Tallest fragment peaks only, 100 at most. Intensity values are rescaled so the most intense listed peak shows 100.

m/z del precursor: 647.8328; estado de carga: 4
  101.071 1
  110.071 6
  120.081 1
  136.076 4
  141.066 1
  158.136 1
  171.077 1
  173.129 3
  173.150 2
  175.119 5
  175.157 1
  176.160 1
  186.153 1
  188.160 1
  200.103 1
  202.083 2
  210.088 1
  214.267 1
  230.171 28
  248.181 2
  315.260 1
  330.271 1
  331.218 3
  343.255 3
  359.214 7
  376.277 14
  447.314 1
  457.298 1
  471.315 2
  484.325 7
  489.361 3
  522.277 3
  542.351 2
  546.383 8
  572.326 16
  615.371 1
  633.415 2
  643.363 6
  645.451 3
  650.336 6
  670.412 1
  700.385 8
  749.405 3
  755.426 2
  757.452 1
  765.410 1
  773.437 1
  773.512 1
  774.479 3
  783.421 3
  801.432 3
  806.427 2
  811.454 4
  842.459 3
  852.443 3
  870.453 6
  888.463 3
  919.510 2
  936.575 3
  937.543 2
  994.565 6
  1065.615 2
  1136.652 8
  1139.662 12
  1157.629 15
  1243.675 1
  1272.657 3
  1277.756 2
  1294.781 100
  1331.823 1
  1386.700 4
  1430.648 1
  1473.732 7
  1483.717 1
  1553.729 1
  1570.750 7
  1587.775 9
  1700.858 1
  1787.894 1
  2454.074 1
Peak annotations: 101.071 [imm(Q)], 136.076 [imm(Y)], 175.119 [y1], 230.171 [whole tag], 315.260 [a1], 343.255 [b1], 457.298 [b3], 572.326 [b4], 615.371 [a5], 643.363 [b5], 700.385 [b6], 757.452 [y5-NH3], 773.437 [a7], 774.479 [y5], 783.421 [b7-H2O], 801.432 [b7], 870.453 [b8-H2O], 888.463 [b8], 937.543 [y6], 994.565 [y7], 1157.629 [y8], 1272.657 [y9], 1386.700 [y10], 1473.732 [y11], 1570.750 [y12-NH3], 1587.775 [y12], 1700.858 [y13], 1787.894 [y14]
Match: [+229.1629]-IGGDAGTSLNSNDYGYGGQK[+229.1629]R
Chance of being right: 99%
Modified residues: a TMT 6/10/11-plex tag on the N-terminus and a TMT 6/10/11-plex tag on K20
Calculated mass: 2587.3032 Da
Error: -0.4 ppm
Matched intensity: 38%
Bond coverage: 16 of 20
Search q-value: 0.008
Order not shown by the fragments: G17-K20

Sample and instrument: Sample organism: Homo sapiens. Enzyme: trypsin. Mass spectrometer used: Q Exactive HF-X. Peaks come from MaxQuant's processed lists, in which most multiply charged fragments are given as 1+.